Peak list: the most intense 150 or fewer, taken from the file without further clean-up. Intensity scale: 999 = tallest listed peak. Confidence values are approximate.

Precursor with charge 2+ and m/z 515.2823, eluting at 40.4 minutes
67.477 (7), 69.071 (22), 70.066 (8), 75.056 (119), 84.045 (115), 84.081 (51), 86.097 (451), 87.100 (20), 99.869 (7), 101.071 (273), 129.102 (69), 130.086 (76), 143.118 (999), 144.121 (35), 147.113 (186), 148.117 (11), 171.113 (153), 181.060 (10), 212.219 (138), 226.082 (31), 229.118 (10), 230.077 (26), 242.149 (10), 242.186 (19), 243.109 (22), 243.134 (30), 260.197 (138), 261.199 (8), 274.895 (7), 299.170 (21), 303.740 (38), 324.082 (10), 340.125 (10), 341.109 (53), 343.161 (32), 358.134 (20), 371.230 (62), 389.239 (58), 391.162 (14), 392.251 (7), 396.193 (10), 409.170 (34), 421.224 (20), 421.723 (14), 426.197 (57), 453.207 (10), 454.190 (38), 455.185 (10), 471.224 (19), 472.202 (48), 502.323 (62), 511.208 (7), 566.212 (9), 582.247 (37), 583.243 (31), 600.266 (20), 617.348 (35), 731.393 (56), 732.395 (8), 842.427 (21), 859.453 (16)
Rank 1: GIQNDLEIK
Posterior probability: 99%
Mods: none; Molecular formula: C44H76N12O16; Matched intensity: 81%; Cleavages seen: 7 of 8; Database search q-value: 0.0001
Peak assignments: 84.045 = Imm-E-H2O; 84.081 = Imm-K-NH3; 86.097 = Imm-L/I; 87.100 = Imm-L/I iso1; 101.071 = Imm-Q; 129.102 = y(1)-H2O; 130.086 = y(1)-NH3; 143.118 = a(2); 144.121 = a(2) iso1; 147.113 = y(1); 148.117 = y(1) iso1; 171.113 = b(2); 229.118 = int(DL); 230.077 = int(ND); 242.149 = int(IQ); 242.186 = y(2)-H2O; 243.109 = int(QN); 243.134 = int(LE); 260.197 = y(2); 261.199 = y(2) iso1; 299.170 = b(3); 343.161 = int(NDL); 358.134 = int(QND); 371.230 = y(3)-H2O; 389.239 = y(3); 421.224 = y(7)-H2O++; 421.723 = y(7)-H2O++ iso1; 472.202 = int(NDLE); 502.323 = y(4); 617.348 = y(5); 731.393 = y(6); 732.395 = y(6) iso1; 842.427 = y(7)-NH3; 859.453 = y(7)

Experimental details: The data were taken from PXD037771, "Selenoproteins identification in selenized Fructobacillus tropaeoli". Species sampled: Fructobacillus tropaeoli. Recorded for this sample: strain: CRL 2034; material: cell-free extract; medium: MRSf; time: 24 h growth; extract: size-exclusion chromatography selenium peak fraction, trypsin digest. The peptides come from proteins digested with trypsin. Precursors were fragmented using HCD; instrument: Q Exactive HF.